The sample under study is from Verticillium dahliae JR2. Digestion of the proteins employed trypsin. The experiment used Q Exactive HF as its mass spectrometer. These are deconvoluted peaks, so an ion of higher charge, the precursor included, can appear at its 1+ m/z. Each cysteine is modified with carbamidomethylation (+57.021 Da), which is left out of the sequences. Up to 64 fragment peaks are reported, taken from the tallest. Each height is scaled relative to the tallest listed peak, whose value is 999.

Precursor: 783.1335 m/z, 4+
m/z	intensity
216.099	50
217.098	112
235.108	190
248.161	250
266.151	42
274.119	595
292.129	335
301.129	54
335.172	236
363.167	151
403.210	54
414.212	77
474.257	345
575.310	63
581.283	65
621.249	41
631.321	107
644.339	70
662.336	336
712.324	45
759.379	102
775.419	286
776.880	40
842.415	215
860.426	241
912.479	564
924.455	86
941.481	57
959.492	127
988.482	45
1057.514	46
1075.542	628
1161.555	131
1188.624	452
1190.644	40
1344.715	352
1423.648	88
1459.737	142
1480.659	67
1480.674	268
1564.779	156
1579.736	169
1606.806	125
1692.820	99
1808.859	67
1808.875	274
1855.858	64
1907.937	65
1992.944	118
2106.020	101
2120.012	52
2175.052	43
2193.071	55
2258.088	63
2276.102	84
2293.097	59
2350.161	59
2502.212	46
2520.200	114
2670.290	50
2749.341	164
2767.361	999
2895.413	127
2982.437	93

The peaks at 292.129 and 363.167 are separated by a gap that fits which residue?
The gap equals 71.038 and corresponds to alanine (A), which has a residue mass of 71.037.

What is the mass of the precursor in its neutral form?
3128.505 Da, obtained as 4 × (m/z − 1.00728).

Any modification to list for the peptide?
Nope.

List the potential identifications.
FSGAPPAHIDQTVSDFDGVIYHISTPETK
How sure: very strong

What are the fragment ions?
ion	m/z
int SGA	216.10
b2-H2O	217.10
b2	235.11
y2	248.16
int APP	266.15
b3-H2O	274.12
b3	292.13
int YH	301.13
a4	335.17
b4	363.17
int PPAH	403.21
int IYH	414.21
y4	474.26
int PPAHID	631.32
y6	662.34
y7	775.42
y8	912.48
y9	1075.54
y10	1188.62
y12	1344.72
y13	1459.74
y14	1606.81
y16	1808.88
y17	1907.94
y19-NH3	2120.01
y22	2502.21
y24	2670.29
y25-H2O	2749.34
y25	2767.36
y27	2895.41
y28	2982.44